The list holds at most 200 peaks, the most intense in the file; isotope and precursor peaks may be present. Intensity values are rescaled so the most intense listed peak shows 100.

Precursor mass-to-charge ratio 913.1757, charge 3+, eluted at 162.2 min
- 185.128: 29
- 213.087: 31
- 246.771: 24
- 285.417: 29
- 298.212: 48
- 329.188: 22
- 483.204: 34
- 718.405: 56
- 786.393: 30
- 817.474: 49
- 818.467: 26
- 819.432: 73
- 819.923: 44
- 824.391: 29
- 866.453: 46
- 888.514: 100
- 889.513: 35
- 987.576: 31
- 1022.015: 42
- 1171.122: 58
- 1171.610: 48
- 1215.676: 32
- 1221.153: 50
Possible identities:
  LALVQDEDAIRQAVDLVAVSGILSGGK | 0.90
Mods: none
Molecular formula: C119H205N33O40
Mass error: +1.1 ppm
Matched intensity: 53%
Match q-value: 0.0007
Organism: [Clostridium] asparagiforme
Precursor neutral mass: 2736.505 Da
Residues whose order the peaks leave open: L1-A2, Q5-V14, S20-K27
Annotated peaks:
* 185.128 = b2
* 298.212 = b3
* 718.405 = y8
* 817.474 = y9
* 819.432 = b15 2+
* 888.514 = y10
* 889.513 = y10 M+1
* 987.576 = y11
* 1171.122 = y23 2+
* 1215.676 = y13

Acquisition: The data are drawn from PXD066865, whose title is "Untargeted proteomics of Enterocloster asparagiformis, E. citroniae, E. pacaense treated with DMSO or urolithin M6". The proteins were cleaved with trypsin. Tandem mass spectra were obtained on Orbitrap Fusion.